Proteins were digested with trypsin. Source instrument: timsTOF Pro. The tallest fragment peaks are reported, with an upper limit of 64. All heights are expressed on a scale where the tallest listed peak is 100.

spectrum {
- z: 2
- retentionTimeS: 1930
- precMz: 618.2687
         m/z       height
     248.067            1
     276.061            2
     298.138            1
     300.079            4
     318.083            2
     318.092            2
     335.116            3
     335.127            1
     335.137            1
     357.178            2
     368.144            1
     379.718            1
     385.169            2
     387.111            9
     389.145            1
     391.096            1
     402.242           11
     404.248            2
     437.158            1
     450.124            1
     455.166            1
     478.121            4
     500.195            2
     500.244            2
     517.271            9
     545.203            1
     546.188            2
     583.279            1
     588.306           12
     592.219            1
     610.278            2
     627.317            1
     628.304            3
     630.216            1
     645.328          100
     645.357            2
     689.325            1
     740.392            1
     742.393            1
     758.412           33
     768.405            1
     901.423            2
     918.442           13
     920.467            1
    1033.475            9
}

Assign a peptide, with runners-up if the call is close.
DSDC[+57.0215]LGADLNR
Certainty: 99%

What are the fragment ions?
{"645.328": "y6", "758.412": "y7", "918.442": "y8", "588.306": "y5", "402.242": "y3", "1033.475": "y9", "517.271": "y4", "300.079": "b3-H2O", "478.121": "b4", "628.304": "y6-NH3", "318.092": "b3", "901.423": "y8-NH3", "500.244": "y4-NH3", "357.178": "LGAD internal", "389.145": "DC[+57.0215]L internal", "630.216": "b6-H2O", "627.317": "y6-H2O", "450.124": "a4"}